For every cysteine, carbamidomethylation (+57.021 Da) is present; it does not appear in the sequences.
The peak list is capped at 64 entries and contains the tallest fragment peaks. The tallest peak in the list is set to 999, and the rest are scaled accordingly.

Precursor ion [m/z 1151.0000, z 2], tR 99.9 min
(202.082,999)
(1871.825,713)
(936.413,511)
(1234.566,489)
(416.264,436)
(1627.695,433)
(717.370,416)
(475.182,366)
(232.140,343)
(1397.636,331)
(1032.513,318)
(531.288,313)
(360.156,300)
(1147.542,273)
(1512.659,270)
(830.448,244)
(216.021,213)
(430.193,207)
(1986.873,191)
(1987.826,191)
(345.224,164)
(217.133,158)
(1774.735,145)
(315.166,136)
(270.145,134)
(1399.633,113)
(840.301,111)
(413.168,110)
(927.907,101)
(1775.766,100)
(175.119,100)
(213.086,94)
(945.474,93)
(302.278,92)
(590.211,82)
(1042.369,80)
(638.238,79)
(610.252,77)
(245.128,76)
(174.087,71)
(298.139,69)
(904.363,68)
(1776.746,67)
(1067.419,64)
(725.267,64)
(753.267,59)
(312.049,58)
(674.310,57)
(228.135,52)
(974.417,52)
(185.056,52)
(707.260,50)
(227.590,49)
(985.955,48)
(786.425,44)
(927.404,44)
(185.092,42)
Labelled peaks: 175.12 (y1), 232.14 (y2), 345.22 (y3), 416.26 (y4), 531.29 (y5), 717.37 (y6), 830.45 (y7), 945.47 (y8), 1032.51 (y9), 1147.54 (y10), 1234.57 (y11), 1397.64 (y12), 1512.66 (y13), 1627.70 (y14), 1774.74 (y15), 1871.83 (y16), 936.41 (y16++), 1986.87 (y17), 202.08 (b2), 315.17 (b3), 430.19 (b4), 674.31 (b6), 904.36 (b8), 1067.42 (b9), 927.40 (y16-H2O++), 927.91 (y16-NH3++), 185.06 (b2-NH3), 298.14 (b3-NH3), 413.17 (b4-NH3), 174.09 (a2), 185.09 (internal DP-CO), 213.09 (internal DP), 217.13 (internal PF-CO), 228.14 (internal NI), 245.13 (internal PF), 360.16 (internal DPF), 475.18 (internal DPFD)
Putative IDs:
1. SNIDPFDDYSDSDIWDALGR 99%
Backbone bonds with an ion: 18 of 19 | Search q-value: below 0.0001 | Source protein: Uncharacterized protein (Esi_0040_0029, D7G0B6) | Protein's organism: Ectocarpus siliculosus | Precursor neutral mass: 2299.985 Da | Residues the ladder does not order: S1-N2

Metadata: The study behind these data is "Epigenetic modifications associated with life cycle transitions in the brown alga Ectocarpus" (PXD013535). The sample was sourced from Ectocarpus siliculosus. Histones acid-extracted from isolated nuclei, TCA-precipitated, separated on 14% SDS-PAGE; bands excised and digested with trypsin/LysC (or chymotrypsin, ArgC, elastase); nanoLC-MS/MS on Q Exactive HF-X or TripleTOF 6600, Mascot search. Digestion of the proteins employed trypsin. Instrument used: Q Exactive HF-X. Fragmentation used: HCD.